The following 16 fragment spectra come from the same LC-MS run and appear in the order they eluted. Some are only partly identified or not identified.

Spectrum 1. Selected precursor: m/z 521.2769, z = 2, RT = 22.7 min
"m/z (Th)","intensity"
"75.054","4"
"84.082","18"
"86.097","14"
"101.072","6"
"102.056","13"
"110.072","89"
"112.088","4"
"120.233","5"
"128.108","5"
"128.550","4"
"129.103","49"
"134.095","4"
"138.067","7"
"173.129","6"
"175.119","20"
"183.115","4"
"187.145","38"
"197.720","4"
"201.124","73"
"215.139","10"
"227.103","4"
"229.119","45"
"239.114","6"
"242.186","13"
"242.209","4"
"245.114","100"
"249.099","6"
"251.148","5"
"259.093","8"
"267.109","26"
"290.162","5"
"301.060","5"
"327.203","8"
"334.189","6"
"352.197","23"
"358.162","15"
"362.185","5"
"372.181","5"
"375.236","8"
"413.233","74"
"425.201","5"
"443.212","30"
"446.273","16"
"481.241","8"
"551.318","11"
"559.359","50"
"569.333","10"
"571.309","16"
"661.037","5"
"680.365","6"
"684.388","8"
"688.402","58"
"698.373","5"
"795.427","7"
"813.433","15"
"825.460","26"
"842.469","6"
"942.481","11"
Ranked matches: no confident match
Part of the spectrum fits: TLHEIATVR/2 at m/z 520.30, with 175.119 y1; 215.139 b2; 352.197 b3; 375.236 y3; 446.273 y4; 481.241 b4; 559.359 y5; 688.402 y6; 825.460 y7

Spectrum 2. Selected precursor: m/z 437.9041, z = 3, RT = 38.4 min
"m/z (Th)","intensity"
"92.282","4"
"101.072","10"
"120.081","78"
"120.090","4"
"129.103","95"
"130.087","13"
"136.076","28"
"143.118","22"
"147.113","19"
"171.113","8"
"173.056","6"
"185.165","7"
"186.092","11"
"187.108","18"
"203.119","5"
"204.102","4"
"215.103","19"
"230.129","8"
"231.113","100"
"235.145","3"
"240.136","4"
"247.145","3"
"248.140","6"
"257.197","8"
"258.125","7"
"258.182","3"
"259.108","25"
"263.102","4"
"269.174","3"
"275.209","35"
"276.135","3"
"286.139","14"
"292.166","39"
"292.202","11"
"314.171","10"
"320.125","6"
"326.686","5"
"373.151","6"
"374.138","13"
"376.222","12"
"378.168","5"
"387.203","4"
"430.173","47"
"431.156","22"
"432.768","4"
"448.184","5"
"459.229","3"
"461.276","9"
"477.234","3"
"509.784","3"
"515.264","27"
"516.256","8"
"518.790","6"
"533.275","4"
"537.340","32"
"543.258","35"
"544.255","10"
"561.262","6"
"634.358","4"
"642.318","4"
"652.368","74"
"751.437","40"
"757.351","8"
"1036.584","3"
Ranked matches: unassigned

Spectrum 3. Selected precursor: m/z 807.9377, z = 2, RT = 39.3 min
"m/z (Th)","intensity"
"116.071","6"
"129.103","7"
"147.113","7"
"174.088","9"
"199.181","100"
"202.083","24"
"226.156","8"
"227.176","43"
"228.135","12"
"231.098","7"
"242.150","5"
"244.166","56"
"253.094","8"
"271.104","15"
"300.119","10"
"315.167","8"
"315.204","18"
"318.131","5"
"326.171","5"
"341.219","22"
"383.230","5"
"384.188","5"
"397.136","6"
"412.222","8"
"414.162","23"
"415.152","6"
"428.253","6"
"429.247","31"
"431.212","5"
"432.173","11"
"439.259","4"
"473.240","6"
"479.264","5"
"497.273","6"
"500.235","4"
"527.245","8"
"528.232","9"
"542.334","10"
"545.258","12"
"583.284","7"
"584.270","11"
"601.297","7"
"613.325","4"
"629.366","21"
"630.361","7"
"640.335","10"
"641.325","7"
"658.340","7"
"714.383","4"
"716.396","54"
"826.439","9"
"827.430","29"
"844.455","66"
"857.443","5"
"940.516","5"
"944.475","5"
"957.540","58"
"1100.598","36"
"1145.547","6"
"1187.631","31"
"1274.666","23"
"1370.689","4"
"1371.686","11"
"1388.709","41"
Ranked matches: not identified

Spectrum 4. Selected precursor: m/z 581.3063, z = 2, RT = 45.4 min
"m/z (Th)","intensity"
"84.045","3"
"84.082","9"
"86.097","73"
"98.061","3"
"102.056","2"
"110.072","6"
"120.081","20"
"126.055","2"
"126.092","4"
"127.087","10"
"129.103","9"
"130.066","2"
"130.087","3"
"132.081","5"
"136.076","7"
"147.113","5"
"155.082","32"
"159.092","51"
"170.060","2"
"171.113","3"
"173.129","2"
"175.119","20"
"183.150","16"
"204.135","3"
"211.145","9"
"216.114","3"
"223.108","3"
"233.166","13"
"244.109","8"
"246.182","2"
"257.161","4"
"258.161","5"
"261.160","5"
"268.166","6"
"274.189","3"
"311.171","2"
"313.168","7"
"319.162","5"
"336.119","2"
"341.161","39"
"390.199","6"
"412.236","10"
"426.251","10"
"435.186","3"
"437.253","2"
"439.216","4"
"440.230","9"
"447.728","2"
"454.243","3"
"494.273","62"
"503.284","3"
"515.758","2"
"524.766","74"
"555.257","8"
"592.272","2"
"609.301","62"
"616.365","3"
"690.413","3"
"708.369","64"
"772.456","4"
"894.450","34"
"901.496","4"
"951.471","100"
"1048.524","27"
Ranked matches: no reliable match

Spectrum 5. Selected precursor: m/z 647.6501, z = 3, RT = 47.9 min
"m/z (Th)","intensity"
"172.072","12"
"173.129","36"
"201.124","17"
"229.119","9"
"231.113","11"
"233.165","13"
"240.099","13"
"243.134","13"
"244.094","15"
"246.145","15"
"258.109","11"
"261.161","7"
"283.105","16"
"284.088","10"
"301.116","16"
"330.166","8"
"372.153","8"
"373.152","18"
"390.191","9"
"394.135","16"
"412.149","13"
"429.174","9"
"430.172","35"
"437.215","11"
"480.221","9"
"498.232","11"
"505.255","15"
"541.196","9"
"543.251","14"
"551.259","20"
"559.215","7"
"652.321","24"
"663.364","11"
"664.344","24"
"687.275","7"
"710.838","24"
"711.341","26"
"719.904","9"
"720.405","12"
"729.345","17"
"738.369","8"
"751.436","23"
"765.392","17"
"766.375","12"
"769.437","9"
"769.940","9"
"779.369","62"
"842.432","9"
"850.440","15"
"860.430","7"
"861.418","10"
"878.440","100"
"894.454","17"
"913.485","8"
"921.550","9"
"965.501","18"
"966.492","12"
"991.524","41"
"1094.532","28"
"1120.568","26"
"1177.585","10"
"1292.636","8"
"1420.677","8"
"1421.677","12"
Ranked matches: unknown

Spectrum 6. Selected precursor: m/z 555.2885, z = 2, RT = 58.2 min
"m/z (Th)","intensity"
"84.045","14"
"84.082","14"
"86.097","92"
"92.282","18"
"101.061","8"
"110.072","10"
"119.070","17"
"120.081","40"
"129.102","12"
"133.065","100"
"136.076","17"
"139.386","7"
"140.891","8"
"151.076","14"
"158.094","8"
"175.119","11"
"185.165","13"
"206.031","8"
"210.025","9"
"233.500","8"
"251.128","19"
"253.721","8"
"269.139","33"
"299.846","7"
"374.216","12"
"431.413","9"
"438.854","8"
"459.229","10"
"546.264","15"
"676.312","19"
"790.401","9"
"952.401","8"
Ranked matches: unassigned

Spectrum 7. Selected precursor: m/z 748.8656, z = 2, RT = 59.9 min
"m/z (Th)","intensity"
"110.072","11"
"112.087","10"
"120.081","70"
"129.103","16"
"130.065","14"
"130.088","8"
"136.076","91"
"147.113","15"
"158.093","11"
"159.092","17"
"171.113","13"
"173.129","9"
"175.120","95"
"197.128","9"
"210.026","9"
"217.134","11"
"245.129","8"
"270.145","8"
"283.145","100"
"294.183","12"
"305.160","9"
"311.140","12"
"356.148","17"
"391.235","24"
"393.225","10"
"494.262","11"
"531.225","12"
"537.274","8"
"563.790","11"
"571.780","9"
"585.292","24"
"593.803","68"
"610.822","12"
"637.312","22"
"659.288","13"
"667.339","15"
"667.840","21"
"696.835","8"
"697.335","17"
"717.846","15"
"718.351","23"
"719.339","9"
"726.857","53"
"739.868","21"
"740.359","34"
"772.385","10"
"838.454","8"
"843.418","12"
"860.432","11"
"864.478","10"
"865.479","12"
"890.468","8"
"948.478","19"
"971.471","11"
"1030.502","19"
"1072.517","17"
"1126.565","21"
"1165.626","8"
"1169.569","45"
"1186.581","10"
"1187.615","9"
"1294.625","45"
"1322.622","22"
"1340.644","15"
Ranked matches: no peptide assigned

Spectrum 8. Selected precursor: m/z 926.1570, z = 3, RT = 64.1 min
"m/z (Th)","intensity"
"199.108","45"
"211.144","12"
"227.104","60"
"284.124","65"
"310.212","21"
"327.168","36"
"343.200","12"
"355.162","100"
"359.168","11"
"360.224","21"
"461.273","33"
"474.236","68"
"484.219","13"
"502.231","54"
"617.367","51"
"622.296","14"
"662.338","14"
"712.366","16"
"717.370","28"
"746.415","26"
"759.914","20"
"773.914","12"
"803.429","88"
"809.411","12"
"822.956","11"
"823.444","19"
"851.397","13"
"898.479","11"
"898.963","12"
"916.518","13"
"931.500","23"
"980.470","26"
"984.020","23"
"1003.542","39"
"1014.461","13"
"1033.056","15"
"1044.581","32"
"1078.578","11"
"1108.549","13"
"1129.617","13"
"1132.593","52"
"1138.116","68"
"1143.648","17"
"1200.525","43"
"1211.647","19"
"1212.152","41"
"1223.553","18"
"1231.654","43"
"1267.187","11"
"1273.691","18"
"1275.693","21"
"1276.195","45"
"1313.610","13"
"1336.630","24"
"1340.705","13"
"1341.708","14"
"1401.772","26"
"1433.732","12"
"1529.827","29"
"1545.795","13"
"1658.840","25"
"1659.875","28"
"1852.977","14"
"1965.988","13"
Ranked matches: no reliable match

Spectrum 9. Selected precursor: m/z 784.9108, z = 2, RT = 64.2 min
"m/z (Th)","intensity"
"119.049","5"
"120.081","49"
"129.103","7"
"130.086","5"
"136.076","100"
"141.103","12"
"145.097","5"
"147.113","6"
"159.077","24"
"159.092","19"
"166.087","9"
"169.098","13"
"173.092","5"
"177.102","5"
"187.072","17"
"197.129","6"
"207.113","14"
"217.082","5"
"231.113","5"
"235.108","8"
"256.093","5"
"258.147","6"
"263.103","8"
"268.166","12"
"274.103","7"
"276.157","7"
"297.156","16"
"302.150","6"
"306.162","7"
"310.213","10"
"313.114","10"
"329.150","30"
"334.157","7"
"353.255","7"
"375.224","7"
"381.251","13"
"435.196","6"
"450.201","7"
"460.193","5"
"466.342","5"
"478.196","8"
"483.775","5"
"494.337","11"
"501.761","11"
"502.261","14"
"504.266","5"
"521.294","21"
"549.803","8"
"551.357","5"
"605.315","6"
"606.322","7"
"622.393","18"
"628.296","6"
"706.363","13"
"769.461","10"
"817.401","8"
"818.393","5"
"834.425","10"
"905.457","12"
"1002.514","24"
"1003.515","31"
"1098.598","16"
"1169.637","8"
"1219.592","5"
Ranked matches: no reliable match
Part of the spectrum fits: DASGFWFTAFDTPAQTTEVEK/3 at m/z 783.36, with 147.113 y1; 187.072 b2; 274.103 b3; 276.157 y2; 375.224 y3; 478.196 b5; 504.266 y4; 605.315 y5; 706.363 y6; 834.425 y7; 905.457 y8; 1002.514 y9

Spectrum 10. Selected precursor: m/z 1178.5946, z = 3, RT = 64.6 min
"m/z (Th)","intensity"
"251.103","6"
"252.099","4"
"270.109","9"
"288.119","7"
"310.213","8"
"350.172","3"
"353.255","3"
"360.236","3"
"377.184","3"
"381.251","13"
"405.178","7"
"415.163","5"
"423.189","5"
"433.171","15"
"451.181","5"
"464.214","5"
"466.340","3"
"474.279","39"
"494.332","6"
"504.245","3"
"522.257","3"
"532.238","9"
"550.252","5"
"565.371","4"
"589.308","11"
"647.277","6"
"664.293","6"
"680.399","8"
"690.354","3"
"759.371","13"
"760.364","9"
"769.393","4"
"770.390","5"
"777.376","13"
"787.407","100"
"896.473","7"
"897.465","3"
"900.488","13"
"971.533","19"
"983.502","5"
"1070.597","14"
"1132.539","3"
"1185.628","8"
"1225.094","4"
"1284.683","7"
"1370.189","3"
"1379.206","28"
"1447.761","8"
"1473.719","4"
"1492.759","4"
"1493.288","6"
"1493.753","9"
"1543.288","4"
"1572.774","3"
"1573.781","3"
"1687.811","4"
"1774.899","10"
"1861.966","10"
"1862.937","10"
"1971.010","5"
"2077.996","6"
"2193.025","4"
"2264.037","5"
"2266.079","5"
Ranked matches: no confident match

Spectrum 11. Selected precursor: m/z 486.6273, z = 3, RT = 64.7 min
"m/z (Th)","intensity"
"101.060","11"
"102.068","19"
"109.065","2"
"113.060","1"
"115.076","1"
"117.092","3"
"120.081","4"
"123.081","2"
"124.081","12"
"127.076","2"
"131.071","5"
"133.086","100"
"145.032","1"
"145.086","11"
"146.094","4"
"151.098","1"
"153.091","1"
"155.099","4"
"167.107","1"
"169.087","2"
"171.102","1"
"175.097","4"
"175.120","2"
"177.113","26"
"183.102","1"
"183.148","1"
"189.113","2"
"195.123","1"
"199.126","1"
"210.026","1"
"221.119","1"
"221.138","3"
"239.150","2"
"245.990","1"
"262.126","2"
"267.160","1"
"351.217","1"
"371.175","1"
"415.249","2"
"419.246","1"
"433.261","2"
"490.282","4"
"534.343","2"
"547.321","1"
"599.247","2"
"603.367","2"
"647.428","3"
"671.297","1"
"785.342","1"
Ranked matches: none found

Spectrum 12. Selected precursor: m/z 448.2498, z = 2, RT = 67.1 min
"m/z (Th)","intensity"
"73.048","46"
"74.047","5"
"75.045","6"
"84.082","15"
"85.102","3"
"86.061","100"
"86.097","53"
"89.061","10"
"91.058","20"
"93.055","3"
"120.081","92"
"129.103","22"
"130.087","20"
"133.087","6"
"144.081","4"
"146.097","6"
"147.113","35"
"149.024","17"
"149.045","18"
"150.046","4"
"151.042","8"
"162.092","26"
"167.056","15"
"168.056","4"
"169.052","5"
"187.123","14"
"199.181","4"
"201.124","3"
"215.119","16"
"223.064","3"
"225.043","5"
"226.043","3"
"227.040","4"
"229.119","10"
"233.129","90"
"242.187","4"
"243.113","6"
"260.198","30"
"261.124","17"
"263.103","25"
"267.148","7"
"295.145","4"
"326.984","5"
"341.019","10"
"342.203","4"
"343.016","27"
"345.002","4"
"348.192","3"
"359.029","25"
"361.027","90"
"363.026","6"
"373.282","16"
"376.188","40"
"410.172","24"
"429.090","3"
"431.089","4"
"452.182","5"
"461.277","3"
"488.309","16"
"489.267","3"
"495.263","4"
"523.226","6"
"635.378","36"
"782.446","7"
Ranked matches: not identified

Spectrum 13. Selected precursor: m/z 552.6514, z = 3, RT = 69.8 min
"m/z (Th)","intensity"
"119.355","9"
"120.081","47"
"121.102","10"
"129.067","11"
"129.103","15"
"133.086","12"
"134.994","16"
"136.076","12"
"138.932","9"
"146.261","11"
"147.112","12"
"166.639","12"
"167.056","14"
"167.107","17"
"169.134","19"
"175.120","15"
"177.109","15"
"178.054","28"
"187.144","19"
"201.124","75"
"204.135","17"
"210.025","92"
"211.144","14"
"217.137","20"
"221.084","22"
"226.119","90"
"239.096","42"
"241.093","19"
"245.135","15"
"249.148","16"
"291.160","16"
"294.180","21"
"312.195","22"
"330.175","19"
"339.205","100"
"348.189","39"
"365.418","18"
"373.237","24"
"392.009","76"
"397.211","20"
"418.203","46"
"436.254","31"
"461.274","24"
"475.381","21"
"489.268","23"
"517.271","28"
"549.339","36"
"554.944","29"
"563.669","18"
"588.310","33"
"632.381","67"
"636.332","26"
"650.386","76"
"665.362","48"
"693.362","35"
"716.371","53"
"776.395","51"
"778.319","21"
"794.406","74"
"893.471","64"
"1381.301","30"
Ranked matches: unassigned

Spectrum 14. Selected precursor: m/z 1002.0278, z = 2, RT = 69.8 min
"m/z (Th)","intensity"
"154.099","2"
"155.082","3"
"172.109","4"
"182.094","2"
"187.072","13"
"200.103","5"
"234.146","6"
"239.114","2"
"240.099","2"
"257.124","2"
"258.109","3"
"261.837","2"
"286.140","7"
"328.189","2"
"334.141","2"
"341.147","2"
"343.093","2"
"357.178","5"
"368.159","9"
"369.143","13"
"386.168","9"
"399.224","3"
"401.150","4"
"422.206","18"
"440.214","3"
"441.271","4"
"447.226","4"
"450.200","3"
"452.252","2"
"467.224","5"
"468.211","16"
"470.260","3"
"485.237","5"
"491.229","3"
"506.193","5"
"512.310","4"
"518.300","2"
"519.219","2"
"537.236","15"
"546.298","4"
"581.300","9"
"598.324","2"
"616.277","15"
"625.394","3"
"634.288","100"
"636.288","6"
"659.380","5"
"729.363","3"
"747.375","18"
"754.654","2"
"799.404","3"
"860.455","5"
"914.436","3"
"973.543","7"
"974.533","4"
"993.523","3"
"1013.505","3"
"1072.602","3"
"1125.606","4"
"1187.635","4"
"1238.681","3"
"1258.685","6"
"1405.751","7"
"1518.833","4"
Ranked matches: not identified
Part of the spectrum fits: QAGEVLFADVLLLPNGMSK/2 at m/z 1001.54, with 200.103 b2; 234.146 y2; 257.124 b3; 386.168 b4; 422.206 y4; 485.237 b5; 598.324 b6

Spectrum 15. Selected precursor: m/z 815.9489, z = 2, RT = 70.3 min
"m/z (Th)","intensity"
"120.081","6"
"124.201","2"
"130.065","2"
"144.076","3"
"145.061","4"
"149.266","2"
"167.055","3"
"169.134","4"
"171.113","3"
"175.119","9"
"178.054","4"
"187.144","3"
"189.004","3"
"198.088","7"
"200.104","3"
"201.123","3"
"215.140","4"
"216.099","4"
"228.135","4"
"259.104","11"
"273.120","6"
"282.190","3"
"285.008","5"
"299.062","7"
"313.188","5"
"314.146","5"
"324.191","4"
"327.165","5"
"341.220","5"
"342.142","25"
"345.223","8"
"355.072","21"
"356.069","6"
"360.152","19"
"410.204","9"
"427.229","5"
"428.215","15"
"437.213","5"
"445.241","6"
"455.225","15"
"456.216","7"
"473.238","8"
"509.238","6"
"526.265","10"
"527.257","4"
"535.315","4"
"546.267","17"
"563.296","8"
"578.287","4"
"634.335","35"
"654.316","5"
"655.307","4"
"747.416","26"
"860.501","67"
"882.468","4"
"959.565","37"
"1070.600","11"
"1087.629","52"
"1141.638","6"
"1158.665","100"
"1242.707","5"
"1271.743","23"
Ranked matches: no peptide assigned

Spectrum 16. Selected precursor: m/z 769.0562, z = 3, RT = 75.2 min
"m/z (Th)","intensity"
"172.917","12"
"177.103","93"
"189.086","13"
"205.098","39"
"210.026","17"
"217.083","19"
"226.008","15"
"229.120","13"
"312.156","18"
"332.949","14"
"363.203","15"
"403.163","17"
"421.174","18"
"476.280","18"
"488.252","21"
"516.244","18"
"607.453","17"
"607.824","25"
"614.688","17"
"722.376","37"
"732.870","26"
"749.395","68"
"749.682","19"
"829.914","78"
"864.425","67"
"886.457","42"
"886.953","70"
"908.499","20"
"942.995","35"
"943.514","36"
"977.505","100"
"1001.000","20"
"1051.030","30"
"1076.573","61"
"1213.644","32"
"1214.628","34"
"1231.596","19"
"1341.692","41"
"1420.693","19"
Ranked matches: unidentified

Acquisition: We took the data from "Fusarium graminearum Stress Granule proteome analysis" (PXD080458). Organism(s): Fusarium graminearum. The study characterises heat shock-induced stress granule-like structures in the wheat pathogen Fusarium graminearum, using purification followed by RNA-seq and proteomics. Proteins in the stress granule-enriched fraction were compared with whole-cell lysate under heat shock to find putative stress granule components, such as the mRNA export factor FgYra1. Conditions of this sample: extract: stress granule-enriched fraction. Digest: trypsin. Measured on Q Exactive.